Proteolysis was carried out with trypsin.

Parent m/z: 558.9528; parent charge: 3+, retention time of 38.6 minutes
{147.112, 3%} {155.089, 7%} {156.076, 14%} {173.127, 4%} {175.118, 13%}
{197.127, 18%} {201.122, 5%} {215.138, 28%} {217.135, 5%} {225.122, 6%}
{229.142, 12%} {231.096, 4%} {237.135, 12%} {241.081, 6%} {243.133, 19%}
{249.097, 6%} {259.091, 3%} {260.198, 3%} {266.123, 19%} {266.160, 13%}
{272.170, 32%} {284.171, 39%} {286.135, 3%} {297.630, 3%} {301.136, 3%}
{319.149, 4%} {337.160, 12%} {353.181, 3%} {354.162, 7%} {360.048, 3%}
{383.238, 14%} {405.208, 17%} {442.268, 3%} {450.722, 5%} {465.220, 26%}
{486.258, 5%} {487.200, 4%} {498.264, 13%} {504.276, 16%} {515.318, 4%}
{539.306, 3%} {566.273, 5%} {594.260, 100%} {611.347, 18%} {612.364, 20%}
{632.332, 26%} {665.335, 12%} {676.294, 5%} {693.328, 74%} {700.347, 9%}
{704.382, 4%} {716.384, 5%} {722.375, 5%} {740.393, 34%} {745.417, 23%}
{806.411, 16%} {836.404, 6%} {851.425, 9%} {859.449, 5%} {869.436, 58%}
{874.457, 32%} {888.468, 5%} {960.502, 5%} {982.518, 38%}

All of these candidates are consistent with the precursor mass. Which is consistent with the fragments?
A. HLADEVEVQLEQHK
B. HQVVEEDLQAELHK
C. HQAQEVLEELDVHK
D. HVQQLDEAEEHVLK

Chosen: C (HQAQEVLEELDVHK).

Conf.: very high, 99%
Peak labels: {"147.112": "y1+", "215.138": "int LE-CO", "225.122": "int LE-H2O", "231.096": "int EE-CO", "237.135": "int VH", "241.081": "int EE-H2O", "243.133": "int LE", "249.097": "b2-NH3+", "259.091": "int EE", "266.123": "b2+", "266.160": "y2-H2O+", "284.171": "y2+", "297.630": "b5++", "319.149": "b3-H2O+", "337.160": "b3+", "383.238": "y3+", "465.220": "b4+", "487.200": "int EELD", "498.264": "y4+", "594.260": "b5+", "611.347": "y5+", "665.335": "a6+", "693.328": "b6+", "722.375": "y6-H2O+", "740.393": "y6+", "806.411": "b7+", "851.425": "y7-H2O+", "869.436": "y7+", "982.518": "y8+"}